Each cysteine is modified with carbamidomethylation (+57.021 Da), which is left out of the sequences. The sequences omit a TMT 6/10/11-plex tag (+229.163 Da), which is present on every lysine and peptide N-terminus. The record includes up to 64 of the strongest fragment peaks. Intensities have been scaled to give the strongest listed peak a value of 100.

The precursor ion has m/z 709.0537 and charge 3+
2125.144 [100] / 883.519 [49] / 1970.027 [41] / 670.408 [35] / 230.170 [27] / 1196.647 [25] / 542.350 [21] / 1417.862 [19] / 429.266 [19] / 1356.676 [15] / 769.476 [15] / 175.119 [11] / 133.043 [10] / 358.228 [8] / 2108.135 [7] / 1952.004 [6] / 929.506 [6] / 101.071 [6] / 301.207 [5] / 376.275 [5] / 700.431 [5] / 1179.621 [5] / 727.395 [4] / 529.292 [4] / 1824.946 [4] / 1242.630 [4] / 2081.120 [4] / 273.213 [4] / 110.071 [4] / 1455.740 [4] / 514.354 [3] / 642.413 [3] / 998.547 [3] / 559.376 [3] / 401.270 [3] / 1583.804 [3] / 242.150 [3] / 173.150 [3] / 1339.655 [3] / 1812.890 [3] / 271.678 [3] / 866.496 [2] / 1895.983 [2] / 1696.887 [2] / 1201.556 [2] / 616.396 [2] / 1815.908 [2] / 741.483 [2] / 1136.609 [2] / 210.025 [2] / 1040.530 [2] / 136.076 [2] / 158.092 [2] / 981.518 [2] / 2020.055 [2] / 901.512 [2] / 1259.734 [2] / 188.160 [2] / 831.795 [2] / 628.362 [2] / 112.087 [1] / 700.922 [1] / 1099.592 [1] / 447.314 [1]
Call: AGALQVCPTDSYTKR
Certainty: 99%
Runners-up: none close
PTMs: only the fixed ones | Elemental formula: C86[13C]8H155N23[15N]2O28S | Precursor mass error: -0.5 ppm | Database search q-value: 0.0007 | Order not shown by the fragments: S11-K14
Matched peaks: y1 = 175.119, y5 = 883.519, y6 = 998.547, y7 = 1099.592, y8 = 1196.647, y9 = 1356.676, y10 = 1455.740, y11 = 1583.804, y12 = 1696.887, y14 = 1824.946, b1 = 301.207, b2 = 358.228, b3 = 429.266, b4 = 542.350, b5 = 670.408, b6 = 769.476, b7 = 929.506, b10 = 1242.630, y1-NH3 = 158.092, y3-NH3 = 616.396, y5-NH3 = 866.496, y6-NH3 = 981.518, y8-NH3 = 1179.621, y9-NH3 = 1339.655, a1 = 273.213, a3 = 401.270, a4 = 514.354, a5 = 642.413, a6 = 741.483, a7 = 901.512, precursor = 2125.144, int(LQ) = 242.150, imm Q = 101.071, imm R-NH3 = 112.087, imm C(cam) = 133.043, imm Y = 136.076, tag ion = 230.170

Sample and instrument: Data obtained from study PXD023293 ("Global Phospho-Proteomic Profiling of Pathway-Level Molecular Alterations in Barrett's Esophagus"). The biological material was derived from Homo sapiens. Sample details: material: esophageal biopsy; multiplexed: Barrett's esophagus, paired adjacent normal and non-Barrett's control biopsies. The protease here was trypsin. For these measurements the instrument was Q Exactive HF-X. Processing: isotope clusters collapsed and converted to charge 1; other peaks left as measured.